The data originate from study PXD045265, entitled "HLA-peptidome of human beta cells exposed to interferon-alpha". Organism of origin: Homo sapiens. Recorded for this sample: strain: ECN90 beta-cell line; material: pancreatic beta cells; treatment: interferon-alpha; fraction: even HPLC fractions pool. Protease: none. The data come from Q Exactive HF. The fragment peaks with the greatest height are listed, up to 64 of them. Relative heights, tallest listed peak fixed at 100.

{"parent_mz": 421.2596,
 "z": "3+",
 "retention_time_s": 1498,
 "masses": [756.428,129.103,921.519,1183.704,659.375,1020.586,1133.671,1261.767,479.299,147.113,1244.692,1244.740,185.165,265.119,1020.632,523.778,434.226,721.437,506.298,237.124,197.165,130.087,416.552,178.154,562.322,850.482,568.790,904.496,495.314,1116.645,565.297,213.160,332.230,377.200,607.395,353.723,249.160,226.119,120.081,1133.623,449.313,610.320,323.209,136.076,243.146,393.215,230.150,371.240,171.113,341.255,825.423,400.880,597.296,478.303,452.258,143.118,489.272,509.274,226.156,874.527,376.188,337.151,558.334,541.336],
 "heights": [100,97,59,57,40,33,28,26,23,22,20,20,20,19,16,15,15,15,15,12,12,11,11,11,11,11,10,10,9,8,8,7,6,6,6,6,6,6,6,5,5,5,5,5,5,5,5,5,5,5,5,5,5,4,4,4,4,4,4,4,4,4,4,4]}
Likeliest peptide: KLVAENKFGKK [99%]
Mods: none
Elemental formula: C58H100N16O15
Calculated monoisotopic mass: 1260.7554 Da
Error: +1.2 ppm
Intensity explained: 41%
Cleavages seen: 9 of 10
Source protein: Hydroxyacyl-coenzyme A dehydrogenase, mitochondrial (HADH, Q16836)
Location: 295-305
Taxon: Homo sapiens
Neutral mass: 1260.757 Da
Residues the ladder does not order: G9-K10
Labelled peaks: immonium F at 120.081; y1-18 at 129.103; y1-17 at 130.087; y1 at 147.113; y3 at 332.230; b3 at 341.255; y8-18(2+) at 452.258; y4 at 479.299; b5 at 541.336; b10(2+) at 558.334; y5 at 607.395; y6 at 721.437; y7 at 850.482; y8-17 at 904.496; y8 at 921.519; y9 at 1020.586; y10-17 at 1116.645; y10 at 1133.671; p at 1261.767